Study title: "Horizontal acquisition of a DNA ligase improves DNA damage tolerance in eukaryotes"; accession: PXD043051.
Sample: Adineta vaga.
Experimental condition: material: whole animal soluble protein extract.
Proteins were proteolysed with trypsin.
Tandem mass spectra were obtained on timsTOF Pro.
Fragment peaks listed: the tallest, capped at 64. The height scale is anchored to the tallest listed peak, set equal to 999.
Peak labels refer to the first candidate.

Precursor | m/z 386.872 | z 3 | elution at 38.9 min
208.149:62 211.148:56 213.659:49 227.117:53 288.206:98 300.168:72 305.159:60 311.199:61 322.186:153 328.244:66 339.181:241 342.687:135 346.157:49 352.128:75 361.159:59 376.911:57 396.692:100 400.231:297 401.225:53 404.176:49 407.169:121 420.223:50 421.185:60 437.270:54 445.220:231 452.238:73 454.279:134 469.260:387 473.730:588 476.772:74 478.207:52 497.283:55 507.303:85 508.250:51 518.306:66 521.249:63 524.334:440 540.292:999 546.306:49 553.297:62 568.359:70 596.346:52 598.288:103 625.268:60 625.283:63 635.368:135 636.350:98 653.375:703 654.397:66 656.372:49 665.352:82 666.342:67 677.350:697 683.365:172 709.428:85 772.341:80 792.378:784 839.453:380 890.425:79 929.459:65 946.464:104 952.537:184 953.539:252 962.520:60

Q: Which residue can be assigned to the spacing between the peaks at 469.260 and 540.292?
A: The separation is 71.032, consistent with alanine (A) at residue mass 71.037.

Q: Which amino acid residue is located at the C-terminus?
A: Arginine, written R.

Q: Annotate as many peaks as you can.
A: y2-17 (305.159), y2 (322.186), y5(2+) (339.181), y6(2+) (396.692), GPDH internal (407.169), PDHA internal (421.185), y7(2+) (445.220), y3 (469.260), y8(2+) (473.730), y4 (540.292), y5 (677.350), y6 (792.378)

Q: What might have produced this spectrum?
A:
- IVGPDHAFFR 99%
Likely interfering peptide: RKDPVLWEHVLR/4 at m/z 387.72, with b3 (400.231), b4 (497.283), y4 (524.334), b5 (596.346), y5 (653.375), y6 (839.453), y7 (952.537)